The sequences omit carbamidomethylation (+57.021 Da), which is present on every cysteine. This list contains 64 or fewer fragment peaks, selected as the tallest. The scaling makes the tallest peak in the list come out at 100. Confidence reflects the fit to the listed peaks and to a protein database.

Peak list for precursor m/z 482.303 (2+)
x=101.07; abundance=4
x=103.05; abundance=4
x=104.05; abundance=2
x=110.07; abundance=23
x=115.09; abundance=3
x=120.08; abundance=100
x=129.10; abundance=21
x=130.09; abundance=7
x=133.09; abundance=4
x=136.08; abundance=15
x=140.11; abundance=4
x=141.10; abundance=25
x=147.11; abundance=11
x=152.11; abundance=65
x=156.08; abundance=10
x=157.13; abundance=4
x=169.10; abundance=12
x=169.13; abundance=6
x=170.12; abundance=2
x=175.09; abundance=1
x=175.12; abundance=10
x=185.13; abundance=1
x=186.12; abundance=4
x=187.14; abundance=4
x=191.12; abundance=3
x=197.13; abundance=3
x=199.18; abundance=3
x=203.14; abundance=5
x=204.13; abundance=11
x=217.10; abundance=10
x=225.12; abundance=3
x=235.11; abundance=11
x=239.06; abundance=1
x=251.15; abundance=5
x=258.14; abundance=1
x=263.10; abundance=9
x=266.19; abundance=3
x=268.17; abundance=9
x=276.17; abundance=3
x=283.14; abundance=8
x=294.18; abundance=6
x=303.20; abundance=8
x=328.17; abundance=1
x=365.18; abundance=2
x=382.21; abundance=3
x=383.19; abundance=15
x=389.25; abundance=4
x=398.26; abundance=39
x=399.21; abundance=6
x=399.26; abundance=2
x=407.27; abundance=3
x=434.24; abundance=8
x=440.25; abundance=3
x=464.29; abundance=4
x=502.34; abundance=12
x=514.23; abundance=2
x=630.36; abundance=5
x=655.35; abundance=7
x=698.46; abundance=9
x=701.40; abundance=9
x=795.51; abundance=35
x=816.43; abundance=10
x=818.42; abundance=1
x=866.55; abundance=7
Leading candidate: PAPK(+68.03)LITR [high]
PTMs: crotonylation on K4
Molecular formula: C45H78N12O11
Calculated monoisotopic mass: 962.5913 Da
Matched intensity: 25%
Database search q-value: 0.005
Species: Escherichia coli
Precursor neutral mass: 962.591 Da
Annotation: 398.26 y6 2+, 795.51 y6, 141.10 a2, 169.10 b2, 502.34 y4, 175.12 y1, 698.46 y5, 866.55 y7, 389.25 y3, 407.27 internal-PK(+68.03)L, 276.17 y2

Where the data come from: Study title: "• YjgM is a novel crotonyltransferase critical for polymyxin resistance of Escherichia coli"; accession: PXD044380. The sample derives from Escherichia coli. Experimental condition: material: whole-cell protein; genotype: wild type; extract: crotonyl-lysine peptide enrichment. Digestion protease: trypsin. Instrument: Q Exactive (fragmentation by HCD).